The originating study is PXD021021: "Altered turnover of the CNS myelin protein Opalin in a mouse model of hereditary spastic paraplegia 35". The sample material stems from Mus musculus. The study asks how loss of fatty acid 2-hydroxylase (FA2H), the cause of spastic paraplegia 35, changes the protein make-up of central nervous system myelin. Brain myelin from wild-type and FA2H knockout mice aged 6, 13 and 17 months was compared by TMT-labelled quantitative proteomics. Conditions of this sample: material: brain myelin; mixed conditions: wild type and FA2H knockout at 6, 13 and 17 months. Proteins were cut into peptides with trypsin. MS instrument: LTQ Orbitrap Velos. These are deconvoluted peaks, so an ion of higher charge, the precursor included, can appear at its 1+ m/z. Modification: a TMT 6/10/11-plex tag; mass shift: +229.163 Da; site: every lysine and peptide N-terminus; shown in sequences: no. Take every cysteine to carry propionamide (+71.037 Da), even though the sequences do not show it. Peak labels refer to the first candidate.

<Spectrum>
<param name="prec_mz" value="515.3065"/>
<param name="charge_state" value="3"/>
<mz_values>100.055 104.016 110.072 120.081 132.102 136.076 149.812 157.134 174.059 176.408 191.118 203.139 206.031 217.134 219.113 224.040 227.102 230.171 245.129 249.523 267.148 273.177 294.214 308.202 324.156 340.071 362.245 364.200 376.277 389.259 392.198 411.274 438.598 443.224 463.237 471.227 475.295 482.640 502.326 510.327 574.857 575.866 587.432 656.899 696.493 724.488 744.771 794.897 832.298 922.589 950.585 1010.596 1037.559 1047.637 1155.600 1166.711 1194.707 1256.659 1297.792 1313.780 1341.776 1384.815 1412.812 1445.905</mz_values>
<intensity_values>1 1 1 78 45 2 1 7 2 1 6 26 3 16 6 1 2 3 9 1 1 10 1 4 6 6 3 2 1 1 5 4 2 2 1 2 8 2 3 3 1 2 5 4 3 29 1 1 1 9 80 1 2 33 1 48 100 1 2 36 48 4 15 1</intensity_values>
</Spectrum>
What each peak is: 132.102 -> y1; 203.139 -> y2; 587.432 -> b1; 724.488 -> b2; 411.274 -> b3++; 950.585 -> b4; 1047.637 -> b5; 1194.707 -> b6; 1341.776 -> b7; 1412.812 -> b8; 696.493 -> a2; 922.589 -> a4; 1166.711 -> a6; 1313.780 -> a7; 1384.815 -> a8; 191.118 -> FA-CO internal; 217.134 -> PF-CO internal; 219.113 -> FA internal; 227.102 -> PE internal; 245.129 -> PF internal; 324.156 -> PEP internal; 392.198 -> PFF internal; 463.237 -> PFFA internal; 471.227 -> PEPF internal; 110.072 -> Imm-H; 120.081 -> Imm-F; 230.171 -> intact tag
Candidate peptides:
1) KHPEPFFAL	almost certain, 99%
Modifications: only the fixed ones; Formula: C70[13C]8H116N14[15N]2O16; Theoretical neutral mass: 1542.8964 Da; Error: +0.8 ppm; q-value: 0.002; Protein match: NAD-dependent protein deacetylase sirtuin-2 (Sirt2, Q8VDQ8); Residues: 126-134; Taxon: Mus musculus; Observed mass: 1542.898 Da